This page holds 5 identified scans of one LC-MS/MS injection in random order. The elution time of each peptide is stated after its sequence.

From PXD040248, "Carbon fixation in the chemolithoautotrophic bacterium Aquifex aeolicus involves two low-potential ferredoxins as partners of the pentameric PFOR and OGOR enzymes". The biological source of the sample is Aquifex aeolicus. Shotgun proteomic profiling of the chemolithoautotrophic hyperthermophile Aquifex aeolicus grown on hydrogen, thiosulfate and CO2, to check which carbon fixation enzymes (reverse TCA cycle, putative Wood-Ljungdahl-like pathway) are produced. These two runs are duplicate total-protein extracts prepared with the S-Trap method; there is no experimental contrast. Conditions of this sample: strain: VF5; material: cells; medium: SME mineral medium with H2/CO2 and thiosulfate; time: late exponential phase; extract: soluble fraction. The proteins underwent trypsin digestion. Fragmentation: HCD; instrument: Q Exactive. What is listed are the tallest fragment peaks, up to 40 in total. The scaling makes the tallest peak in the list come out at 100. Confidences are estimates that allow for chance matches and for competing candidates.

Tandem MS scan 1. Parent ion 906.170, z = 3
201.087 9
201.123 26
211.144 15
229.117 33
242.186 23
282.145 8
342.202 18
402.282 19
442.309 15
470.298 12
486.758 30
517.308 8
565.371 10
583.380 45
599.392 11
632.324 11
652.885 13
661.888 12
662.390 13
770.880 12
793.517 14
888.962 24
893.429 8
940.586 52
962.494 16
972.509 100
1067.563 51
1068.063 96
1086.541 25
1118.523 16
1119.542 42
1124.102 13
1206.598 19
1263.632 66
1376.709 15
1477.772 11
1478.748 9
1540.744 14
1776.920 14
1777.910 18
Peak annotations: 402.28 y3, 517.31 y4, 972.51 y8, 486.76 y8(2+), 1206.60 y10, 1263.63 y11, 632.32 y11(2+), 1376.71 y12, 1477.77 y13, 1776.92 y16, 888.96 y16(2+), 962.49 y17(2+), 1067.56 y19(2+), 1124.10 y20(2+), 229.12 b2, 342.20 b3, 470.30 b4, 583.38 b5, 793.52 b7, 940.59 b8, 565.37 b5-H2O, 661.89 b12-H2O(2+), 201.12 a2, 211.14 internal-LP, 242.19 internal-LK, 662.39 b12-H2O(2+) M+1, 1068.06 y19(2+) M+1, 1777.91 y16 M+1
ID: DILKLPLFPTTTIGSFPQTEDVRK
Confidence in the match: 99%
Retention time: 134.5 min

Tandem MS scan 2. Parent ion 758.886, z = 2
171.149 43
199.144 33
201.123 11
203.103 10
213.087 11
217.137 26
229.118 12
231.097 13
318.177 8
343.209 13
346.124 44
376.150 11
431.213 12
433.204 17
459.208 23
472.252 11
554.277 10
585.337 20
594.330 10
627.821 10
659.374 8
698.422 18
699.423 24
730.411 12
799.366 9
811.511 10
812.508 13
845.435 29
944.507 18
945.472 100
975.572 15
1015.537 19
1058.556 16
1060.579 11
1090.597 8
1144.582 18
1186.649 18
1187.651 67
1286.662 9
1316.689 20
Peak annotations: 318.18 y3, 433.20 y4, 659.37 y6, 730.41 y7, 845.44 y8, 944.51 y9, 1015.54 y10, 1144.58 y11, 627.82 y12-H2O(2+), 217.14 a2
ID: MLQEAVDALIDNGK
Confidence in the match: 99%
Looks chimeric with: VVEPDYLLLEAPR, 2+, precursor 757.42. Ions: 199.14 b2, 343.21 y3, 472.25 y4, 585.34 y5, 698.42 y6, 1186.65 y10
Retention time: 127.9 min

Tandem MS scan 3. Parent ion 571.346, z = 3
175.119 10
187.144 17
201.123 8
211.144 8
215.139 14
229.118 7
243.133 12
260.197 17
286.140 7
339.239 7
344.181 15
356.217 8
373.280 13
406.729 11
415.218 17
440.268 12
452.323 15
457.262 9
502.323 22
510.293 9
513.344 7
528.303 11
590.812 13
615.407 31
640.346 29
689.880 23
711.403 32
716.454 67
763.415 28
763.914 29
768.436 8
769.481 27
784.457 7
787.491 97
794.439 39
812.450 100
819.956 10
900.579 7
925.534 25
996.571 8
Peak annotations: 260.20 y2, 373.28 y3, 187.14 y3(2+), 502.32 y4, 615.41 y5, 716.45 y6, 787.49 y7, 900.58 y8, 339.24 b3, 452.32 b4, 711.40 b7, 812.45 b8, 406.73 b8(2+), 925.53 b9, 996.57 b10, 769.48 y7-H2O, 794.44 b8-H2O, 784.46 a8, 201.12 internal-IS, 211.14 internal-PL, 215.14 internal-TL, 243.13 internal-LE, 344.18 internal-TLE, 356.22 internal-LEI, 415.22 internal-ATLE, 457.26 internal-TLEI
ID: KPLISGDTLATLEILK
Confidence in the match: 99%
Retention time: 128.8 min

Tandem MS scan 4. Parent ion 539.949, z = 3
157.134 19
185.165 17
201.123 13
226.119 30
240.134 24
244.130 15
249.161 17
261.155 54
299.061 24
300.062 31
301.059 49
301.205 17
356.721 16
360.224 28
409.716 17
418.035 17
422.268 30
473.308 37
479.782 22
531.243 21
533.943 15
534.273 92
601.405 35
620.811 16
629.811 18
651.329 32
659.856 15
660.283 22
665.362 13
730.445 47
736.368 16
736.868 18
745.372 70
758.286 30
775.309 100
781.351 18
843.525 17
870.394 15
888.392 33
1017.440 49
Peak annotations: 261.16 y2, 360.22 y3, 473.31 y4, 601.41 y5, 301.21 y5(2+), 730.45 y6, 843.53 y7, 422.27 y7(2+), 479.78 y8(2+), 745.37 y13(2+), 531.24 b5, 660.28 b6, 775.31 b7, 888.39 b8, 1017.44 b9, 629.81 b11(2+), 736.37 b13(2+), 244.13 y2-NH3, 356.72 y6-H2O(2+), 758.29 b7-NH3, 620.81 b11-H2O(2+), 533.94 prec-H2O(3+), 534.27 prec-NH3(3+), 736.87 b13(2+) M+1
ID: KGDTEEDIEKLVNK
Confidence in the match: 99%
Retention time: 72.0 min

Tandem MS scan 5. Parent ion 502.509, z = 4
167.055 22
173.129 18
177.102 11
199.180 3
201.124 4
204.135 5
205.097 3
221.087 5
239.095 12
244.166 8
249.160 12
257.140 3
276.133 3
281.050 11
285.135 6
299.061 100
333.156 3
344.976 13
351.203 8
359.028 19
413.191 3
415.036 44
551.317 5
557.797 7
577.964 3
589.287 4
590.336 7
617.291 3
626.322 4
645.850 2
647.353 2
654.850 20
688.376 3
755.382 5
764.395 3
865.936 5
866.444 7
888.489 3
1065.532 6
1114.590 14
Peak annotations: 204.14 y2, 351.20 y3, 551.32 y5, 688.38 y6, 888.49 y8, 1114.59 y10, 557.80 y10(2+), 626.32 y11(2+), 865.94 y15(2+), 755.38 y13-NH3(2+), 249.16 a2, 866.44 y15(2+) M+1
ID: IYGFQFHPEVTHTVFGK
Confidence in the match: 99%
Retention time: 118.3 min